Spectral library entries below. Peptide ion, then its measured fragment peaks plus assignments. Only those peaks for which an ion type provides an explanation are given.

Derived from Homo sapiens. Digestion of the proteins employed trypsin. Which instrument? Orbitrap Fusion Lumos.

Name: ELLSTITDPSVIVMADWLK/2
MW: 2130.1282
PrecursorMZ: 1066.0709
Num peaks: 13
215.138 42 a2
243.134 57 b2
284.158 18 internal PSV
338.208 22 b3-H2O
356.218 23 b3
526.285 18 b5-H2O
561.300 20 y4
632.340 22 y5
763.379 24 y6
975.537 25 y8
1258.684 100 y11
1373.697 27 y12
1474.773 45 y13
ID confidence: firm, 99%

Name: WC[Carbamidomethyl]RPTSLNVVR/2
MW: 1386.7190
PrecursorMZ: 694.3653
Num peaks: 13
158.092 14 y1-NH3
159.091 23 immonium W
175.118 100 y1
347.118 10 b2
503.225 16 b3
508.244 19 b8(2+)
600.374 10 y5
685.863 43 precursor-NH3(2+)
885.508 79 y8
1015.476 17 b8
1024.598 17 y9-NH3
1114.539 17 b9
1213.610 26 b10
ID confidence: firm, 99%